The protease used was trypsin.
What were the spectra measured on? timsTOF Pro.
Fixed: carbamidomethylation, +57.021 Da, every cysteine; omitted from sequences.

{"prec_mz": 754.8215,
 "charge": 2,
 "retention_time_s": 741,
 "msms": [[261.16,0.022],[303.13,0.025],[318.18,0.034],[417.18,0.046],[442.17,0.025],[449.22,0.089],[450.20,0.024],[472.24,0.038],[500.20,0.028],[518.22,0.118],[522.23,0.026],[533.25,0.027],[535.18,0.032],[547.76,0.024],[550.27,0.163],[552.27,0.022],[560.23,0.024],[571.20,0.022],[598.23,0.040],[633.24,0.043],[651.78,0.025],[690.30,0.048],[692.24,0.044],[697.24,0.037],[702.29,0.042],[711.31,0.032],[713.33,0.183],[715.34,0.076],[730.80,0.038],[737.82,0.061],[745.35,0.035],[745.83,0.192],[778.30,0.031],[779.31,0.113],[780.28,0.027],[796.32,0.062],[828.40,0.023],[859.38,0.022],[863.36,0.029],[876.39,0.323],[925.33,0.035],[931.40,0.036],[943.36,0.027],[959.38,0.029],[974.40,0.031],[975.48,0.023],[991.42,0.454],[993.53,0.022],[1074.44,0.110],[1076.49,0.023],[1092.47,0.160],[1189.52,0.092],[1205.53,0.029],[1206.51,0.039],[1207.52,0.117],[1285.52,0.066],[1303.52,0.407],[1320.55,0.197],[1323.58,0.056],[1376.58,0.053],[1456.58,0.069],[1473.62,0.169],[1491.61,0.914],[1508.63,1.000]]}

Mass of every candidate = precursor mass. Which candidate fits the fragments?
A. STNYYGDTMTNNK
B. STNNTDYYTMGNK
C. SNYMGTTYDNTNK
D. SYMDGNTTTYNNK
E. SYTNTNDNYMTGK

The answer is STNNTDYYTMGNK, option B. For the b and y ions, the match counts are 6 for A, 16 for B, 2 for C, 2 for D and 4 for E.

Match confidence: 0.99
Identified fragments: 261.16 -> y2, 303.13 -> b3, 318.18 -> y3, 449.22 -> y4, 500.20 -> b5-H2O, 518.22 -> b5, 550.27 -> y5, 633.24 -> b6, 651.78 -> y11-H2O++, 702.29 -> y12-H2O++, 711.31 -> y12++, 713.33 -> y6, 745.83 -> p-H2O++, 778.30 -> b7-H2O, 796.32 -> b7, 859.38 -> y7-NH3, 876.39 -> y7, 959.38 -> b8, 974.40 -> y8-NH3, 991.42 -> y8, 1074.44 -> y9-H2O, 1092.47 -> y9, 1206.51 -> y10, 1303.52 -> y11-NH3, 1320.55 -> y11, 1508.63 -> p